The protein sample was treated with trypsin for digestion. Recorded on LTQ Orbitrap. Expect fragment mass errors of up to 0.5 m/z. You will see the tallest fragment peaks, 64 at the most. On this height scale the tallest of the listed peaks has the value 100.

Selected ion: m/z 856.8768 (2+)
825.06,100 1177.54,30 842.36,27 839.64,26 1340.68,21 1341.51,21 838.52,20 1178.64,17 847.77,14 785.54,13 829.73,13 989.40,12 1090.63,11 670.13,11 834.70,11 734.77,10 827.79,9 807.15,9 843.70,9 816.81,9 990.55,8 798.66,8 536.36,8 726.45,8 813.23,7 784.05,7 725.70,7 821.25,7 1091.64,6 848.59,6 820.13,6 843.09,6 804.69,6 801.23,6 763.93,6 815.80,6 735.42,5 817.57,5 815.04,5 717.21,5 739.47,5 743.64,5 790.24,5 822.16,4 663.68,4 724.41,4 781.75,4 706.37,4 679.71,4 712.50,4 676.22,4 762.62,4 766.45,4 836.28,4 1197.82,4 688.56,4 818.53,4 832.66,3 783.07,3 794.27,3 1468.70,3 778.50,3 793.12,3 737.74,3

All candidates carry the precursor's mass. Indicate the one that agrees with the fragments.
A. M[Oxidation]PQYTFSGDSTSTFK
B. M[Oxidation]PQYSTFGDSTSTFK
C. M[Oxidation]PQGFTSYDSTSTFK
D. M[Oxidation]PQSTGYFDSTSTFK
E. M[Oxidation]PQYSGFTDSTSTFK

Final answer: B, M[Oxidation]PQYSTFGDSTSTFK. Matched b and y ions per candidate: 10 for A, 12 for B, 6 for C, 7 for D and 10 for E.

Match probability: 0.99
What each peak is: y6 at 670.13; y7 at 785.54; y8 at 842.36; y9 at 989.40; y10 at 1090.63; y11 at 1177.54; y12 at 1340.68; y13 at 1468.70; y13²⁺ at 734.77; b4 at 536.36; b6 at 724.41; b6-H2O at 706.37; parent-H2O²⁺ at 847.77; y9 iso1 at 990.55; y10 iso1 at 1091.64; y11 iso1 at 1178.64; y12 iso1 at 1341.51